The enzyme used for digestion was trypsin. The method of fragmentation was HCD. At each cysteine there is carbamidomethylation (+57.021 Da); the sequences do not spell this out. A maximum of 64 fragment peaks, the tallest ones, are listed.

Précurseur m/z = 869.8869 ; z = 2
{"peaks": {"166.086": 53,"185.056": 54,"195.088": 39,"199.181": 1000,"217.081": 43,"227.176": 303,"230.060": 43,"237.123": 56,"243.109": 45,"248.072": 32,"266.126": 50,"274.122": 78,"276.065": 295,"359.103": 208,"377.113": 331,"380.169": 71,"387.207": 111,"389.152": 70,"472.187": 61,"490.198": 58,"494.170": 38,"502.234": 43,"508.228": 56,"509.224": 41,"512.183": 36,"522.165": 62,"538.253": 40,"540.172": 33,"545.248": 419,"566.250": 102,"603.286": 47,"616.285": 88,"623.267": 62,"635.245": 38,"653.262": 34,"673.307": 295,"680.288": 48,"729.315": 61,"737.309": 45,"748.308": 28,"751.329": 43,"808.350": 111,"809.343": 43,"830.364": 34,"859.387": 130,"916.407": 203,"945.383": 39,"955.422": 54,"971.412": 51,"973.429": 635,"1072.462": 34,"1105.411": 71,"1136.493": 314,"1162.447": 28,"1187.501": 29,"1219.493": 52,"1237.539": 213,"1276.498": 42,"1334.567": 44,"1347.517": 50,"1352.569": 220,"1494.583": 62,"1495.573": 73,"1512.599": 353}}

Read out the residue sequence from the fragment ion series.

The uncharged mass of the precursor at m/z 869.8869 (2+) is 1737.759 Da.

y ladder (C-terminus first), start = water + proton (19.018):
y1 166.086: +147.068 = F
y2 237.123: +71.037 = A
y ion 545.248: +308.125 = an unassigned stretch
y ion 616.285: +71.037 = A
y ion 673.307: +57.022 = G
y ion 859.387: +186.080 = W
y ion 916.407: +57.020 = G
y ion 973.429: +57.022 = G
y ion 1136.493: +163.064 = Y
y ion 1237.539: +101.046 = T
y ion 1352.569: +115.030 = D
y ion 1512.599: +160.030 = C(+57.02)
The whole peptide (MH+) lies 226.17 above the last y ion, matching tentatively L/I + L/I

From the N-terminus, the b series, with one proton (1.007) as its origin:
b2 227.176: +226.169 = tentatively L/I + L/I
b3 387.207: +160.031 = C(+57.02)
b4 502.234: +115.027 = D
b5 603.286: +101.052 = T

These singly charged ions give only part of the sequence: {226.169}CDTYGGWGA{308.125}AF.

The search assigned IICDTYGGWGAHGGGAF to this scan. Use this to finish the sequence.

226.169 Da is II, whose residues add up to 226.168.
308.125 Da is HGGG, whose residues add up to 308.123.
Whole peptide: calculated 1737.757 Da, measured 1737.759.

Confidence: very strong, 99%
Marked peaks: 166.09 = y1, 195.09 = internal HG, 199.18 = a2, 217.08 = internal DT, 227.18 = b2, 237.12 = y2, 243.11 = internal GGGA, 248.07 = internal CD-CO, 266.13 = internal GAH, 274.12 = internal IC, 276.07 = internal CD, 359.10 = internal CDT-H2O, 377.11 = internal CDT, 387.21 = b3, 389.15 = internal ICD, 490.20 = internal ICDT, 502.23 = b4, 545.25 = y6, 603.29 = b5, 616.29 = y7, 673.31 = y8, 859.39 = y9, 916.41 = y10, 973.43 = y11, 1136.49 = y12, 1237.54 = y13, 1334.57 = y14-H2O, 1352.57 = y14, 1494.58 = y15-H2O, 1512.60 = y15